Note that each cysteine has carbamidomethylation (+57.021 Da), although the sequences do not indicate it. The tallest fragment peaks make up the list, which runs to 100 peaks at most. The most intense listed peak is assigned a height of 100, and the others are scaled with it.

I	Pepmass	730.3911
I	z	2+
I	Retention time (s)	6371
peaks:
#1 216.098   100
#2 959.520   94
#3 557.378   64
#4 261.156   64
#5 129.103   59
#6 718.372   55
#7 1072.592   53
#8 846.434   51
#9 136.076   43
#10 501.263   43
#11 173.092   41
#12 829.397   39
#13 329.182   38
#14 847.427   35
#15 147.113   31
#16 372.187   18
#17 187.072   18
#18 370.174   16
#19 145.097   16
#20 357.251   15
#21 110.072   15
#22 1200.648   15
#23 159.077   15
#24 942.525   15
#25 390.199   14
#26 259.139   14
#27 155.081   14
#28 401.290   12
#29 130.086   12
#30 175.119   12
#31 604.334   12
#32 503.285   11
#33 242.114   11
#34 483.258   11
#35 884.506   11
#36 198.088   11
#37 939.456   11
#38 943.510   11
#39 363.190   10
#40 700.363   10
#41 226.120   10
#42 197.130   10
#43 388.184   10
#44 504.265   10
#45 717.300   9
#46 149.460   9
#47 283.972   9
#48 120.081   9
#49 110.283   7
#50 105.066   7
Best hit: ATSQLLQNTLENK - more likely than not; else ATSQLIQNTLENK - less likely
The I/L forms fit the peaks equally well.
Observed mass: 1458.768 Da
Interpreted peaks for the first candidate: 147.11 y1 | 261.16 y2 | 390.20 y3 | 503.29 y4 | 604.33 y5 | 718.37 y6 | 846.43 y7 | 959.52 y8 | 1072.59 y9 | 1200.65 y10 | 173.09 b2 | 388.18 b4 | 501.26 b5 | 129.10 y1-H2O | 130.09 y1-NH3 | 372.19 y3-H2O | 700.36 y6-H2O | 829.40 y7-NH3 | 155.08 b2-H2O | 242.11 b3-H2O | 370.17 b4-H2O | 483.26 b5-H2O | 145.10 a2 | 198.09 int(SQ-H2O) | 216.10 int(SQ) | 329.18 int(SQL)

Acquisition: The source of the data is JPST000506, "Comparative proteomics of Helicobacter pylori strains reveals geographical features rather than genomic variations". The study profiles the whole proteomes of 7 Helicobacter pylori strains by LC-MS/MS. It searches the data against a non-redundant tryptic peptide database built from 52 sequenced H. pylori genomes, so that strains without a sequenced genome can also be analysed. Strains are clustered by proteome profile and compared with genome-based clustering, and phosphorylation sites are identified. The sample: organism: Helicobacter pylori. Cleaved with trypsin.